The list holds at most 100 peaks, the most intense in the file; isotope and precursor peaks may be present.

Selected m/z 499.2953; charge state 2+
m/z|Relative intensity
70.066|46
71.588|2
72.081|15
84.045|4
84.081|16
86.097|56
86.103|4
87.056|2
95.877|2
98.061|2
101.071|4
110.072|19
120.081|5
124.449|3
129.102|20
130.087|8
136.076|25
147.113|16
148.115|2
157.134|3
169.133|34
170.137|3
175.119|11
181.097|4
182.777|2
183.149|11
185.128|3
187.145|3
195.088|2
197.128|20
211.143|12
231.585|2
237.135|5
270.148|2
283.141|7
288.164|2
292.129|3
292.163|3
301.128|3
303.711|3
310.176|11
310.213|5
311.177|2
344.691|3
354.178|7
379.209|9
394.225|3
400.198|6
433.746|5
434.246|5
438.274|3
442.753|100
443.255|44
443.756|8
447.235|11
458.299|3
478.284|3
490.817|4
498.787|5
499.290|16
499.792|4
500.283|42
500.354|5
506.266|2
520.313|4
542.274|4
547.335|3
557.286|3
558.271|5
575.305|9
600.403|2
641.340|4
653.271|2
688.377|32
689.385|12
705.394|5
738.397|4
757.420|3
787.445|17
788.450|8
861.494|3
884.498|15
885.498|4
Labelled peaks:
* 442.75 = y7^2
* 86.10 = Imm-L/I
* 70.07 = Imm-P
* 443.26 = y7^2 isotope
* 169.13 = PV-CO internal
* 688.38 = y5
* 136.08 = Imm-Y
* 197.13 = PV internal
* 129.10 = y1-H2O
* 110.07 = Imm-H
* 787.45 = y6
* 84.08 = Imm-K-NH3
* 147.11 = y1
* 884.50 = y7
* 72.08 = Imm-V
* 689.39 = y5 isotope
* 211.14 = b2
* 447.24 = y3
* 310.18 = y2
* 183.15 = a2
* 379.21 = IQH internal
* 788.45 = y6 isotope
* 130.09 = y1-NH3
* 443.76 = y7^2 2nd isotope
* 558.27 = y4-NH3
* 310.21 = b3
* 885.50 = y7 isotope
* 84.05 = Imm-Q-NH3
* 542.27 = IQHY internal
* 101.07 = Imm-Q
* 738.40 = PVIQHY internal
* 301.13 = HY internal
* 344.69 = y5^2
* 170.14 = PV-CO internal isotope
* 438.27 = PVIQ internal
* 292.16 = y2-H2O
* 394.23 = y6^2
* 557.29 = y4-H2O
* 311.18 = y2 isotope
* 148.12 = y1 isotope
Top candidate: IPVIQHYK
Match probability: 99%
Formula: C48H76N12O11
Intensity explained: 74%
Backbone bonds with an ion: 6 of 7
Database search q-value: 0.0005
Order not shown by the fragments: I4-Q5

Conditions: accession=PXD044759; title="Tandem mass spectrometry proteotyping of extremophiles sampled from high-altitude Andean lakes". Recorded for this sample: organism: unclassified Chromatiaceae bacterium; strain: isolate SS13; material: cells. The protease here was trypsin. The peptides were measured on Q Exactive HF.